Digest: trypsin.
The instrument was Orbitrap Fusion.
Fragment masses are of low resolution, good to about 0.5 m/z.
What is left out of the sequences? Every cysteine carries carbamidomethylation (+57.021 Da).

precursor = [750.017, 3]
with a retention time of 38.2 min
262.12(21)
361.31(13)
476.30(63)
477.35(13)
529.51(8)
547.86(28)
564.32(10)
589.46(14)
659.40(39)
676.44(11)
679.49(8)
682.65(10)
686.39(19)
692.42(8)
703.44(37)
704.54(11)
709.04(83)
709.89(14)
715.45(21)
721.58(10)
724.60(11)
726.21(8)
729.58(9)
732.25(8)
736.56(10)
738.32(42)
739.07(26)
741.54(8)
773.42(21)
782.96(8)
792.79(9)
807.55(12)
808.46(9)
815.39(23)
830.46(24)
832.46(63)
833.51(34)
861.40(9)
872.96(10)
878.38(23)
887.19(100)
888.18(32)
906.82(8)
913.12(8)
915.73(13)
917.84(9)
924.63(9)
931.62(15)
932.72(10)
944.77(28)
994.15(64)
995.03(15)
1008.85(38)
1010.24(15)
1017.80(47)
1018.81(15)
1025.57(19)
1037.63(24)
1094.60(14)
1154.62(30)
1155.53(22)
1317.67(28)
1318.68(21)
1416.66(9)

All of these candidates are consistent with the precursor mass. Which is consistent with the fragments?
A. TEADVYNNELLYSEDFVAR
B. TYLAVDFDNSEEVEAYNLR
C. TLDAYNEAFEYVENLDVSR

C
Matched b and y ion counts: 2 for A, 1 for B and 19 for C.

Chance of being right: 99%
Ion assignments: 887.19 (b15++), 709.04 (b12++), 994.15 (b17++), 476.30 (y4+), 832.46 (y7+), 1017.80 (y17++), 659.40 (b11++), 703.44 (y6+), 833.51 (y7+ iso1), 1154.62 (b10+), 944.77 (b16++), 1317.67 (b11+), 547.86 (y9++), 830.46 (b14++), 1037.63 (b18++), 815.39 (y7-NH3+), 878.38 (b8+), 1155.53 (b10+ iso1), 1318.68 (b11+ iso1), 262.12 (y2+), 773.42 (b13++), 1025.57 (b9+), 931.62 (y8+), 1094.60 (y9+), 589.46 (y5+), 361.31 (y3+), 477.35 (y4+ iso1), 807.55 (b7+), 704.54 (y6+ iso1), 721.58 (y12++), 932.72 (y8+ iso1), 564.32 (b5+), 924.63 (y15++), 1416.66 (b12+), 861.40 (b8-NH3+)